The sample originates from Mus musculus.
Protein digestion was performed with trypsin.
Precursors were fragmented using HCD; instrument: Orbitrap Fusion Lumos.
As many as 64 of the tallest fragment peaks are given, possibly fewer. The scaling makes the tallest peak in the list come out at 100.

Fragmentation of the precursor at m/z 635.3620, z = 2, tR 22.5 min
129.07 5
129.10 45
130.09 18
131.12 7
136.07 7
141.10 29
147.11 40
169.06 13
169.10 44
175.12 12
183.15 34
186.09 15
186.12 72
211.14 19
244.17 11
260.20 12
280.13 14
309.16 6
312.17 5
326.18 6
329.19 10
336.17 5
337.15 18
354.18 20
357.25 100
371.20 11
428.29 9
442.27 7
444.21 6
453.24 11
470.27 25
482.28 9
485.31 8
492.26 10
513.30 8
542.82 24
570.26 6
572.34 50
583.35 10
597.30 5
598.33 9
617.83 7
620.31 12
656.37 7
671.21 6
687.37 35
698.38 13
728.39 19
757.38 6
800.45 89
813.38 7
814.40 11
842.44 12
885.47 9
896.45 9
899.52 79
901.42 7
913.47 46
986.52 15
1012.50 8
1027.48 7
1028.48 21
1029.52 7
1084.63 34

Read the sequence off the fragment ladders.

The uncharged mass of the precursor at m/z 635.3620 (2+) is 1268.709 Da.

y series, read from the C-terminus, starting from water plus a proton (19.018):
y1 147.11: +128.09 = K
y2 260.20: +113.09 = L/I
y3 357.25: +97.05 = P
y4 428.29: +71.04 = A
y5 485.31: +57.02 = G
y6 572.34: +87.03 = S
y7 687.37: +115.03 = D
y8 800.45: +113.08 = L/I
y9 899.52: +99.07 = V
y10 1084.63: +185.11 = K(+57.02)
The last y ion falls 185.09 short of MH+, which corresponds to tentatively A + N, or G + Q, order unknown

Reading the b ions from the N-terminus, with a proton (1.007) as the start:
b2 186.09: +185.08 = tentatively A + N, or G + Q, order unknown
b3 371.20: +185.11 = K(+57.02)
b4 470.27: +99.07 = V
b5 583.35: +113.08 = L/I
b6 698.38: +115.03 = D
b8 842.44: +144.06 = tentatively G + S, order unknown
b9 913.47: +71.03 = A
From the last b ion to the whole peptide (MH+, less water): 338.24 = a gap, not read here

That gives [gap 185.08]K[Carbamidomethyl]VLDSGAPLK; these steps do not settle the rest. I and L are not distinguished.

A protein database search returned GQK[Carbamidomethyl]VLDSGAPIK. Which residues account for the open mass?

GQ accounts for the 185.08 gap (calc. 185.080).
The peptide's calculated mass is 1268.709 Da.

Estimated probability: 0.90
Ion assignments: 147.11: y1; 260.20: y2; 357.25: y3; 428.29: y4; 485.31: y5; 572.34: y6; 687.37: y7; 800.45: y8; 899.52: y9; 1084.63: y10; 542.82: y10^2; 186.09: b2; 371.20: b3; 470.27: b4; 583.35: b5; 698.38: b6; 842.44: b8; 913.47: b9; 129.10: y1-H2O; 130.09: y1-NH3; 169.06: b2-NH3; 354.18: b3-NH3; 453.24: b4-NH3; 896.45: b9-NH3; 442.27: a4; 885.47: a9; 129.07: GA internal; 141.10: AP-CO internal; 169.10: AP internal; 183.15: PI-CO internal; 211.14: PI internal; 513.30: K[Carbamidomethyl]VLD internal